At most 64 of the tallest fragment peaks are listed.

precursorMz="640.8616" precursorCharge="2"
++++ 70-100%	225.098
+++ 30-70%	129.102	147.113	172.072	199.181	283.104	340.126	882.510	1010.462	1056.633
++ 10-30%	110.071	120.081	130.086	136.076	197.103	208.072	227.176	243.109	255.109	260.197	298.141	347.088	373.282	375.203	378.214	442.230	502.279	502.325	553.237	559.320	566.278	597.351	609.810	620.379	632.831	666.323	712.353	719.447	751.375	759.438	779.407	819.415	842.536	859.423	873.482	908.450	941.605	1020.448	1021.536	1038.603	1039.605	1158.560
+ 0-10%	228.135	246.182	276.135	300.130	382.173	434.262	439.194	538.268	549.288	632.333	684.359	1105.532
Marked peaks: 225.10 b2, 147.11 y1, 199.18 internal II-CO, 1056.63 y9, 340.13 b3, 129.10 y1-H2O, 666.32 b6, 908.45 b8, 197.10 a2, 597.35 y10(2+), 110.07 immonium H, 130.09 y1-NH3, 260.20 y2, 1039.61 y9-NH3, 842.54 y7, 1021.54 b9, 442.23 internal DVNI, 941.61 y8, 227.18 internal II, 373.28 y3, 553.24 b5, 779.41 b7, 502.33 y4, 439.19 b4, 228.14 internal NI
Match: SHDVNIIELIK - 99%
Formula: C57H97N15O18
Calculated monoisotopic mass: 1279.7136 Da
Precursor error: -3.9 ppm
Bond coverage: 10 of 10
Neutral mass: 1279.709 Da
Residues the ladder does not order: none

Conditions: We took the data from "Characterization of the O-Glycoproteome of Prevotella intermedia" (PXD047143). The sample analysed here came from Prevotella intermedia ATCC 25611 = DSM 20706. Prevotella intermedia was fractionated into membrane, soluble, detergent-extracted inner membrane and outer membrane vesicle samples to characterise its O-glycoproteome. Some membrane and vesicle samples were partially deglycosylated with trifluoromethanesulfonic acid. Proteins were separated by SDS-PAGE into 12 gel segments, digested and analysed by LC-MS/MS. Sample details: strain: ATCC 25611. The protease used was trypsin. Which instrument? Orbitrap Fusion Lumos.